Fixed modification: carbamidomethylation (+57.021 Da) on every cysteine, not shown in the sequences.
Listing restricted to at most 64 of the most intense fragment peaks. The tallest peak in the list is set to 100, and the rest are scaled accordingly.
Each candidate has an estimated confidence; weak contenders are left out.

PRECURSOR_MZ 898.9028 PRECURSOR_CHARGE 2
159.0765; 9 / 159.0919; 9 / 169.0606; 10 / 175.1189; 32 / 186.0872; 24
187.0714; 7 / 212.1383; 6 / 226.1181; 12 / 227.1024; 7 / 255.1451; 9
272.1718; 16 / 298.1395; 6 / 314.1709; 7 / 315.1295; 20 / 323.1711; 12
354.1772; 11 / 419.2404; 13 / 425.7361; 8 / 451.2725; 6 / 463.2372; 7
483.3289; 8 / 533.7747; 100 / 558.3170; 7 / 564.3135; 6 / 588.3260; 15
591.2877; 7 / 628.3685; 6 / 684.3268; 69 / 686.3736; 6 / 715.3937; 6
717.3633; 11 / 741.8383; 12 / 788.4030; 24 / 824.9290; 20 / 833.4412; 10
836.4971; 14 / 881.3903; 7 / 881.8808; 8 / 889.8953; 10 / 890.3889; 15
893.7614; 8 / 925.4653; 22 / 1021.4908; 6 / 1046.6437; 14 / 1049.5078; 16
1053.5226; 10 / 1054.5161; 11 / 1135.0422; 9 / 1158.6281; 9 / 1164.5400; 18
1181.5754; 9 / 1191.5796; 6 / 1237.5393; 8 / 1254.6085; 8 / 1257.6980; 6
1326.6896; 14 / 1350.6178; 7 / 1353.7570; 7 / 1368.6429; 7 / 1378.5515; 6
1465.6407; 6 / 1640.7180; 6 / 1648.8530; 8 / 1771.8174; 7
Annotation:
  533.7747 y8++
  684.3268 y10++
  175.1189 y1
  186.0872 b2
  315.1295 b3
  1164.5400 y9-NH3
  272.1718 y2
  1049.5078 y8-NH3
  890.3889 precursor-NH3++
  419.2404 y3
  741.8383 y11++
  169.0606 b2-NH3
  889.8953 precursor-H2O++
  833.4412 y6-NH3
  1181.5754 y9
  255.1451 y2-NH3
  159.0919 immonium W
  558.3170 y4-NH3
  591.2877 y9++
  1350.6178 y10-NH3
  1465.6407 y11-NH3
  686.3736 y5-NH3
Ranking: {"GQEDWDSEFQRFPR": 0.99}
Formula: C79H109N23O26; Monoisotopic mass: 1795.7914 Da; Error: -0.2 ppm; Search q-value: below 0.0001
Probable second peptide in the scan: DAQLANDRVAAENFQQHAEHYLR/3 at m/z 899.44, with b2 187.0714, y4 588.3260, y5 717.3633, y6 788.4030, y7 925.4653, y8 1053.5226, b12 1254.6085, b13 1368.6429

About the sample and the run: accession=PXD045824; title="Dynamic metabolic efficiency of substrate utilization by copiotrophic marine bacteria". The study's record names Alteromonas macleodii and Ruegeria pomeroyi DSS-3. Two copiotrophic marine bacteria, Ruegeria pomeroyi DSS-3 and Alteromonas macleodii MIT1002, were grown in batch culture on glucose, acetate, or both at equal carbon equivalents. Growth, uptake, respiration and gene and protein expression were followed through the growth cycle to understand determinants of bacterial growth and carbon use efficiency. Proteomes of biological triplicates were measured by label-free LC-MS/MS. Protease used: trypsin. Data were collected on Orbitrap Fusion.